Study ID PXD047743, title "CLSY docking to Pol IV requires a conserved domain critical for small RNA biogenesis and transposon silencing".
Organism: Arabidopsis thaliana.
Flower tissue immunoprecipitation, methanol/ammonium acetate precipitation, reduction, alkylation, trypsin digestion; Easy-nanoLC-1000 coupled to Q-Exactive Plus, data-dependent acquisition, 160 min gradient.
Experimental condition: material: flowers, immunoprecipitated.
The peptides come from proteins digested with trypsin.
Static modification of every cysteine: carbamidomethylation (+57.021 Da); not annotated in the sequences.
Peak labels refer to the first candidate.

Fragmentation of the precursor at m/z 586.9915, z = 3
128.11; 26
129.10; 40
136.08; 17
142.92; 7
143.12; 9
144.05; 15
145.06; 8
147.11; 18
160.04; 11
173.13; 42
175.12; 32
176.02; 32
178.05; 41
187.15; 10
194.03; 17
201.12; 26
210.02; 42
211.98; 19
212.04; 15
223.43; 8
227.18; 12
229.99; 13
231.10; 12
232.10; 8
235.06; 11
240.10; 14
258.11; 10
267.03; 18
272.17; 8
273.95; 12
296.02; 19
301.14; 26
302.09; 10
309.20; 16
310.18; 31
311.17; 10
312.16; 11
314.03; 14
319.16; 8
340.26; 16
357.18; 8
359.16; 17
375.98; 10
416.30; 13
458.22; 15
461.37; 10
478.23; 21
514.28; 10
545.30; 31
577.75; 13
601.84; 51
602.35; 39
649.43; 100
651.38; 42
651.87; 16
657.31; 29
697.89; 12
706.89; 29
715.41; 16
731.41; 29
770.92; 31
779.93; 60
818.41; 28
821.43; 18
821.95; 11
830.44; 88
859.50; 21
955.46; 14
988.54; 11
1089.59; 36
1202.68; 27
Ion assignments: y1 175.12; y3 416.30; y5 602.35; y6 731.41; y7 859.50; y8 988.54; y9 1089.59; y9++ 545.30; y10 1202.68; y10++ 601.84; y11++ 651.38; y12++ 715.41; y13++ 779.93; y14++ 830.44; b2 201.12; b4 458.22; y12-NH3++ 706.89; y13-H2O++ 770.92; y14-H2O++ 821.43; b3-H2O 312.16; a2 173.13; int. TE 231.10; int. EQ-H2O 240.10; int. EQ 258.11; int. EQV 357.18; int. TEQ 359.16
Possible peptides:
#1 VTEQVLTEKEGELKR - 99%
Chemical formula: C75H131N21O27 | Error: +0.2 ppm | Matched intensity: 46% | Bond coverage: 12 of 14 | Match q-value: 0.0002 | Order not shown by the fragments: G11-E12, L13-K14